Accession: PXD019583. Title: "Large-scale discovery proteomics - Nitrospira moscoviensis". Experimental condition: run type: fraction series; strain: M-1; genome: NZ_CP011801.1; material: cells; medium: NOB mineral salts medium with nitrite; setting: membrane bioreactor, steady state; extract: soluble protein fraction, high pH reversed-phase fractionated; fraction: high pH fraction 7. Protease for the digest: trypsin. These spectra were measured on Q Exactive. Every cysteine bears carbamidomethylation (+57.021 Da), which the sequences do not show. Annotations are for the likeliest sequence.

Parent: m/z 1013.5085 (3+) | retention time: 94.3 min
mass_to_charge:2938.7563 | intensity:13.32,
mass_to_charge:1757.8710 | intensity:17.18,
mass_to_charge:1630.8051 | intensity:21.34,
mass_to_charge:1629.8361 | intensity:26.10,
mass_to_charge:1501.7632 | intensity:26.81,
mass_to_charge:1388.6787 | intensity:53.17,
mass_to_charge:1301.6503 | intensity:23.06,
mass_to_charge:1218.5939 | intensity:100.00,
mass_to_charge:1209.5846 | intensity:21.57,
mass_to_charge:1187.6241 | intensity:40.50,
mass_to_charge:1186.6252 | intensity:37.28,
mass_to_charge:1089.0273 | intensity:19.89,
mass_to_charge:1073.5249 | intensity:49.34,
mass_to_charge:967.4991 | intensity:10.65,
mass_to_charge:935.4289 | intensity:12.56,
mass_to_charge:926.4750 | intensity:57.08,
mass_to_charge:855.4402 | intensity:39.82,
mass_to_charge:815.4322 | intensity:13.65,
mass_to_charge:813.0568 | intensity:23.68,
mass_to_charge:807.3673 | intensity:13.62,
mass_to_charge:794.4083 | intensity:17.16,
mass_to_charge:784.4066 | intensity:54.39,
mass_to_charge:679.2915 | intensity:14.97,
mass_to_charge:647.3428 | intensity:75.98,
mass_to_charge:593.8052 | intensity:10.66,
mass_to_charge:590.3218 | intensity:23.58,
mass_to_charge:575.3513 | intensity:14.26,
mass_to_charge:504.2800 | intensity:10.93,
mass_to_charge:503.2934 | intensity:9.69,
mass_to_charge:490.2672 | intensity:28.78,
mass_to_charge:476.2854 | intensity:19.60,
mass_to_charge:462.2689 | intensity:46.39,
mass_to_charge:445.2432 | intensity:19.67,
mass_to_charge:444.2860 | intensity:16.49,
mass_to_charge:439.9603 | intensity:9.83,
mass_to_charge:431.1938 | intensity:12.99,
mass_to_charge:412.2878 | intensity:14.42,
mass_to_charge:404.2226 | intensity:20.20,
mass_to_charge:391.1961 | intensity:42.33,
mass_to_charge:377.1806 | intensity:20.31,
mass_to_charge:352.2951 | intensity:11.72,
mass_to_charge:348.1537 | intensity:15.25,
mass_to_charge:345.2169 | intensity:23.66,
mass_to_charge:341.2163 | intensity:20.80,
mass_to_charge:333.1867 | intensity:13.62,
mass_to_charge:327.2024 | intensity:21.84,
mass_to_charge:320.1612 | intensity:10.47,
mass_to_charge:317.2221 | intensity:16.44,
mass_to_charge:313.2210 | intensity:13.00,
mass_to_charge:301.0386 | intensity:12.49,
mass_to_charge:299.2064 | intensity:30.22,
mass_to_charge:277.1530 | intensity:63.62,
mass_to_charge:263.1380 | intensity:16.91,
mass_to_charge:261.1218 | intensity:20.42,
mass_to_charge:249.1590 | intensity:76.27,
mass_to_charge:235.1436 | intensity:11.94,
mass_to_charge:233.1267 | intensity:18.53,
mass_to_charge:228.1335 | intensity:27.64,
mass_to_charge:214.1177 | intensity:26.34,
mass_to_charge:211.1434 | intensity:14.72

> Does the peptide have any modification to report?
Negative.

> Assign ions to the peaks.
333.1867 = y3 +SAR | 404.2226 = y4 +A | 503.2934 = y5 +V | 590.3218 = y6 +S | 647.3428 = y7 +G | 784.4066 = y8 +H | 855.4402 = y9 +A | 926.4750 = y10 +A | 1186.6252 = y12 +LF | 1301.6503 = y13 +D | 1388.6787 = y14 +S | 1501.7632 = y15 +L | 1629.8361 = y16 +Q | 1757.8710 = y17 +Q | 1218.5939 = y23(2+) | 277.1530 = b2 +IY | 490.2672 = b5 +VGG | 1209.5846 = y23-H2O(2+) | 249.1590 = a2 | 462.2689 = a5 | 211.1434 = internal-LP | 214.1177 = internal-VGG | 228.1335 = internal-GGL | 233.1267 = internal-PY-CO | 235.1436 = internal-YV-CO | 261.1218 = internal-PY | 263.1380 = internal-YV | 320.1612 = internal-YVG | 327.2024 = internal-VGGL | 348.1537 = internal-PYS | 377.1806 = internal-YVGG | 679.2915 = internal-PYSTTE | 1187.6241 = y12 M+1

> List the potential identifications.
* IYVGGLPYSTTEQQLSDLFAAHGSVASAR, probability 99%

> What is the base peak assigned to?
The peak at m/z 1218.5939 is the ion y23(2+), which here means the last 23 residues (PYSTTEQQLSDLFAAHGSVASAR), charge 2+.

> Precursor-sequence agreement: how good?
By calculation the m/z is 1013.5121, which means an error of -3.6 ppm.

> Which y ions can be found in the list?
y3, y4, y5, y6, y7, y8, y9, y10, y12, y13, y14, y15, y16, y17 and y23.

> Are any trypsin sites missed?
It has none.